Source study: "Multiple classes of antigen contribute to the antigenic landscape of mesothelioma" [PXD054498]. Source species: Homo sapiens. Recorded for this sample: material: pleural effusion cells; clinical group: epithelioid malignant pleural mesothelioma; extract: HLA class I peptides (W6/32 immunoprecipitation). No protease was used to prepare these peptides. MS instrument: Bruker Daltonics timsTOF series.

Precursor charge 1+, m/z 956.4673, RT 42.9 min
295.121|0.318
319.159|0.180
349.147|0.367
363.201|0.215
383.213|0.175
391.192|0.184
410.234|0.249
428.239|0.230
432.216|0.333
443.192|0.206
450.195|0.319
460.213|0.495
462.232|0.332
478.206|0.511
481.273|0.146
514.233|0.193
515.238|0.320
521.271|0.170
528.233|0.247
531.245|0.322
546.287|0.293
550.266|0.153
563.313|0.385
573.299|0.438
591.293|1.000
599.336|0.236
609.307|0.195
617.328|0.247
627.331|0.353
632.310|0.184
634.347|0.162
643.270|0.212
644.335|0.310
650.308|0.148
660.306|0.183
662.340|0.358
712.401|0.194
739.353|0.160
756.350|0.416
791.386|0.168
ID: SIIGGYAEF
How sure: very strong
Modifications: none; Formula: C45H65N9O14; Precursor mass error: -5.3 ppm; Explained intensity: 42%; Cleavages seen: 6 of 8; Protein: Probable serine carboxypeptidase CPVL (CPVL, Q9H3G5); Species: Homo sapiens; Residues whose order the peaks leave open: S1-I2
Ion assignments:
* 295.121 = y2
* 349.147 = internal-GGYA
* 391.192 = internal-IGGY
* 410.234 = b5-H2O
* 428.239 = b5
* 563.313 = a6
* 573.299 = b6-H2O
* 591.293 = b6
* 634.347 = a7
* 643.270 = y6
* 644.335 = b7-H2O
* 662.340 = b7
* 756.350 = y7
* 791.386 = b8